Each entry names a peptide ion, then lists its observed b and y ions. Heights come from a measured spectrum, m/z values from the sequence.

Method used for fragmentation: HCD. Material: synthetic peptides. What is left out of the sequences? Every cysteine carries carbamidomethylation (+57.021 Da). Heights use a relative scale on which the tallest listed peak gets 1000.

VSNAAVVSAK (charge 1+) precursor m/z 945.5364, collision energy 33
MZ:147.113; y:70; label:y1
MZ:218.150; y:50; label:y2
MZ:301.151; y:110; label:b3
MZ:305.182; y:350; label:y3
MZ:372.188; y:300; label:b4
MZ:404.250; y:700; label:y4
MZ:443.225; y:1000; label:b5
MZ:503.319; y:310; label:y5
MZ:542.293; y:590; label:b6
MZ:574.356; y:160; label:y6
MZ:641.362; y:130; label:b7
MZ:645.393; y:60; label:y7
MZ:728.394; y:40; label:b8
MZ:759.436; y:30; label:y8
MZ:799.431; y:30; label:b9
MZ:846.468; y:50; label:y9

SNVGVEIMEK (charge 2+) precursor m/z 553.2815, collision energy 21
MZ:147.113; y:40; label:y1
MZ:202.082; y:740; label:b2
MZ:276.155; y:40; label:y2
MZ:301.151; y:340; label:b3
MZ:358.172; y:60; label:b4
MZ:407.196; y:60; label:y3
MZ:452.744; y:140; label:y8++
MZ:457.241; y:70; label:b5
MZ:509.766; y:20; label:y9++
MZ:520.280; y:60; label:y4
MZ:586.283; y:20; label:b6
MZ:649.323; y:350; label:y5
MZ:699.367; y:20; label:b7
MZ:748.391; y:160; label:y6
MZ:805.412; y:1000; label:y7
MZ:904.481; y:400; label:y8
MZ:959.450; y:10; label:b9

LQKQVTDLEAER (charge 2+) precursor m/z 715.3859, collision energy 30
MZ:175.119; y:80; label:y1
MZ:242.150; y:550; label:b2
MZ:370.245; y:80; label:b3
MZ:375.199; y:100; label:y3
MZ:498.303; y:260; label:b4
MZ:504.241; y:100; label:y4
MZ:594.815; y:1000; label:y10++
MZ:597.372; y:160; label:b5
MZ:617.325; y:220; label:y5
MZ:658.844; y:100; label:y11++
MZ:732.352; y:150; label:y6
MZ:813.446; y:50; label:b7
MZ:833.400; y:620; label:y7
MZ:932.468; y:740; label:y8
MZ:1060.527; y:840; label:y9
MZ:1188.622; y:520; label:y10

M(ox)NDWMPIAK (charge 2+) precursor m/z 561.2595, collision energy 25
MZ:147.113; y:190; label:y1
MZ:218.150; y:290; label:y2
MZ:262.086; y:290; label:b2
MZ:331.234; y:40; label:y3
MZ:373.207; y:10; label:y6++
MZ:377.113; y:280; label:b3
MZ:428.287; y:1000; label:y4
MZ:559.327; y:410; label:y5
MZ:563.192; y:200; label:b4
MZ:694.232; y:150; label:b5
MZ:745.407; y:450; label:y6
MZ:791.285; y:10; label:b6
MZ:860.433; y:430; label:y7
MZ:904.369; y:30; label:b7
MZ:974.476; y:140; label:y8
MZ:975.406; y:20; label:b8

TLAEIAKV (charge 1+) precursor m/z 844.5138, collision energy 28
MZ:215.139; y:160; label:b2
MZ:246.181; y:240; label:y2
MZ:286.176; y:200; label:b3
MZ:317.218; y:280; label:y3
MZ:415.219; y:1000; label:b4
MZ:430.302; y:240; label:y4
MZ:528.303; y:420; label:b5
MZ:559.345; y:110; label:y5
MZ:599.340; y:300; label:b6
MZ:630.382; y:120; label:y6

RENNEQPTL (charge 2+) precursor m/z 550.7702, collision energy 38
MZ:132.102; y:60; label:y1
MZ:233.150; y:240; label:y2
MZ:257.622; y:20; label:b4++
MZ:286.151; y:40; label:b2
MZ:322.143; y:80; label:b5++
MZ:330.202; y:370; label:y3
MZ:400.194; y:90; label:b3
MZ:434.699; y:10; label:b7++
MZ:514.237; y:380; label:b4
MZ:643.279; y:1000; label:b5
MZ:771.338; y:1000; label:b6
MZ:969.438; y:20; label:b8